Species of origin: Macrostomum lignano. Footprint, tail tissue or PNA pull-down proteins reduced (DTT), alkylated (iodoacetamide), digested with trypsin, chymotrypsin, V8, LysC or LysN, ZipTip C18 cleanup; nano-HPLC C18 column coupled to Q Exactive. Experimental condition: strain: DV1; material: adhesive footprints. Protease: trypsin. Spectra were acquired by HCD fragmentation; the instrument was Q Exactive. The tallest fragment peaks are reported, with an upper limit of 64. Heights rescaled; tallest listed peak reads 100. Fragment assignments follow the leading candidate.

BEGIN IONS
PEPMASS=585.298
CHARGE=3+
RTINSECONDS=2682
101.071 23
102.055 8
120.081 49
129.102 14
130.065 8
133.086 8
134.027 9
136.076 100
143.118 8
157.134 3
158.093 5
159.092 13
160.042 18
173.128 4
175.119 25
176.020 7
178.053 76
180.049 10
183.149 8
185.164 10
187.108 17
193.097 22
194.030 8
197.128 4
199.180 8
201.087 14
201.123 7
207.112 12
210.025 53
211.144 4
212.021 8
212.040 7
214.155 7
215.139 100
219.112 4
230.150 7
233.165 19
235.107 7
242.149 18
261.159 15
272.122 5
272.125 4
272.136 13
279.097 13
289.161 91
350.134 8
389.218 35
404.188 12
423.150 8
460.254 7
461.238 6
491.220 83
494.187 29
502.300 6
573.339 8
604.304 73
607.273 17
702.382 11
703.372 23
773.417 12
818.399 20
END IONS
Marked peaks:
175.12	y_1 +R
289.16	y_2 +N
404.19	y_3 +D
491.22	y_4 +S
604.30	y_5 +L
703.37	y_6 +V
818.40	y_7 +D
261.16	b_2 +FL
389.22	b_3 +Q
502.30	b_4 +I
573.34	b_5 +A
702.38	b_6 +E
773.42	b_7 +A
158.09	y_1-NH3
272.14	y_2-NH3
233.17	a_2
173.13	int LS-CO
201.09	int AE
201.12	int LS
207.11	int AY-CO
214.16	int LQ-CO
235.11	int AY
242.15	int LQ
272.13	int AEA
279.10	int YD
350.13	int AYD
101.07	Imm-Q
102.06	Imm-E
120.08	Imm-F
136.08	Imm-Y
Interpretation: FLQIAEAYDVLSDNR
Confidence: very high
Runners-up: none found
PTMs: none
Elemental formula: C78H120N20O26
Calculated mass: 1752.8683 Da
Share of listed intensity explained: 59%
Backbone bonds with an ion: 13 of 14
From protein: Uncharacterized protein (BOX15_Mlig016125g1, A0A267F615)
Protein positions: 45-59
Species: Macrostomum lignano
Precursor neutral mass: 1752.872 Da